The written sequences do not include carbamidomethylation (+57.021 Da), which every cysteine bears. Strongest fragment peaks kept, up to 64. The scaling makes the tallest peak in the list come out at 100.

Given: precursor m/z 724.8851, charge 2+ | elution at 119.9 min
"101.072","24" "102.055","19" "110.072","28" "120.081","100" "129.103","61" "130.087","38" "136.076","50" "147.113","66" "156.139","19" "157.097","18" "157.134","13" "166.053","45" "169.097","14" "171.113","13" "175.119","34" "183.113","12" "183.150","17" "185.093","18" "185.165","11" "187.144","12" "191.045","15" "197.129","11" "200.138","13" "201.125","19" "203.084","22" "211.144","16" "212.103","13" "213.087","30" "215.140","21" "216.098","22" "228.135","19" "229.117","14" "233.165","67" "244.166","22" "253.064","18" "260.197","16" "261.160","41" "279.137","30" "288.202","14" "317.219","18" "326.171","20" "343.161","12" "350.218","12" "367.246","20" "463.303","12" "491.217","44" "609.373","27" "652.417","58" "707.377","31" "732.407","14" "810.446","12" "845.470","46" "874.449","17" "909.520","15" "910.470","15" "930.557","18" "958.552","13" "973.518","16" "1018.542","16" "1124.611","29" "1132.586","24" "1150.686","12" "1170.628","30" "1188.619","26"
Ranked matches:
#1 LFSQVNRIPDLM(+15.99) (confidence 0.99)
Modified residues: oxidation on M12
Molecular formula: C64H105N17O19S
Monoisotopic mass: 1447.7493 Da
Share of listed intensity explained: 41%
Backbone bonds with an ion: 7 of 11
Protein: Nematode cuticle collagen N-terminal domain-containing protein (col-124, Q9NAR3)
Residues: 60-71
Organism: Caenorhabditis elegans
Peptide ends: one end was not made by the enzyme
Order not shown by the fragments: L1-F2, S3-Q4, N6-R7, P9-D10
Assigned peaks:
- y1+ +M(+15.99), 166.053
- y2+ +L, 279.137
- y4+ +PD, 491.217
- y7+ +NRI, 874.449
- y8+ +V, 973.518
- y10+ +SQ, 1188.619
- b2+ +LF, 261.160
- b7+, 845.470
- b8+ +I, 958.552
- b10+ +PD, 1170.628
- y1-CH4SO+, 102.055
- y2-CH4SO+, 215.140
- y7-CH4SO+, 810.446
- y8-CH4SO+, 909.520
- y10-CH4SO+, 1124.611
- a2+, 233.165
- a8+, 930.557
- int IPD, 326.171
- int RIP, 367.246
- immonium Q, 101.072
- immonium F, 120.081

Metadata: Organisms in this study: Caenorhabditis elegans and Homo sapiens. Cleavage enzyme: trypsin. The instrument in this experiment was Q Exactive HF; ions were fragmented by HCD.